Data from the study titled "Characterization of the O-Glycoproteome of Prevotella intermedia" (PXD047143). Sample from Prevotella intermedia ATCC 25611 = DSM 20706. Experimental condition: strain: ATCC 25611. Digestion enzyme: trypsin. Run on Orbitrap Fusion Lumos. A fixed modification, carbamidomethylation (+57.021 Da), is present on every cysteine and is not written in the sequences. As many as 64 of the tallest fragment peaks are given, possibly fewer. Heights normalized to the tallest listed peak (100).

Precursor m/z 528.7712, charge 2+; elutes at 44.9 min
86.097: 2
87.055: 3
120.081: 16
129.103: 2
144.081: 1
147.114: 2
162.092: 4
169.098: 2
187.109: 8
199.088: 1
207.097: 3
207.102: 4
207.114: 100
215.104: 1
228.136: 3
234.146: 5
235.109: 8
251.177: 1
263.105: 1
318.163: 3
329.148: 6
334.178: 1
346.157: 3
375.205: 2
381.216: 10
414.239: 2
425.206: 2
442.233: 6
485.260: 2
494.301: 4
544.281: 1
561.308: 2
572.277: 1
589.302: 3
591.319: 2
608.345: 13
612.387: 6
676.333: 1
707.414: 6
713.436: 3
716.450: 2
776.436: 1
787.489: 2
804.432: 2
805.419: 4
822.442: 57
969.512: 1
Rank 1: SFDVNLFSK [high, 99%]
Modifications: none
Formula: C49H73N11O15
Monoisotopic mass: 1055.5288 Da
Intensity explained: 84%
Cleavages seen: 8 of 8
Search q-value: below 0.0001
Protein match: Large ribosomal subunit protein bL28 (rpmB, A0A2G8I208)
Taxon: Prevotella intermedia
Order not shown by the fragments: none
Fragment assignments: imm. L/I at 86.097; imm. N at 87.055; imm. F at 120.081; y1-H2O at 129.103; y1 at 147.114; internal-DV-CO at 187.109; a2 at 207.114; internal-DV at 215.104; internal-NL at 228.136; y2 at 234.146; b2 at 235.109; internal-FD at 263.105; internal-DVN at 329.148; internal-NLF at 375.205; y3 at 381.216; internal-DVNL at 442.233; y8++ at 485.260; y4 at 494.301; y5-NH3 at 591.319; y5 at 608.345; b6 at 676.333; y6 at 707.414; y7-H2O at 804.432; y7-NH3 at 805.419; y7 at 822.442; y8 at 969.512